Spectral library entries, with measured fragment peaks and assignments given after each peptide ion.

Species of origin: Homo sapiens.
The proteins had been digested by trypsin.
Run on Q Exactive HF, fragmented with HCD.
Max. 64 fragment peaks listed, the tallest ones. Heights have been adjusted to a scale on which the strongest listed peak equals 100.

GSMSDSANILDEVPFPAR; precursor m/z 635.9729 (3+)
102.055 6 immonium E
104.053 12 immonium M
110.072 3
120.081 17 immonium F
129.102 5
130.086 3
136.076 6
145.061 2 b2
147.113 6
157.133 3
169.097 2 internal-PA
173.129 3
175.119 10 y1
183.113 2
185.055 2
191.085 2
197.128 2 internal-VP
200.139 2 internal-NI-CO
201.124 4 internal-LD-CO
215.139 2
216.302 7
216.328 3
217.082 2 internal-DE-CO
217.134 9
227.102 2
228.134 3 internal-NI
229.117 6 internal-LD
244.165 6
245.076 9 internal-DE
245.126 5
251.102 5
258.090 3 b3-H2O
279.097 2
294.168 15 y5^2
303.270 3
319.141 2
326.184 8 y3-NH3
333.153 3
341.218 23 internal-NIL
343.208 18 y3
358.160 4 internal-LDE
386.201 2 internal-SANI
475.175 2
490.276 7 y4
587.220 2
587.330 100 y5
587.441 2
669.360 2 y6-NH3
671.318 3
686.392 5 y6
732.261 3 b8-H2O
750.275 3 b8
815.440 7 y7
818.381 7
845.348 2 b9-H2O
846.320 3 b9-NH3
863.362 5 b9
864.355 2
897.931 2
930.470 13 y8
1043.556 7 y9
1044.547 2
1091.472 3 b11
1220.497 2 b12
Estimated confidence: firm, 99%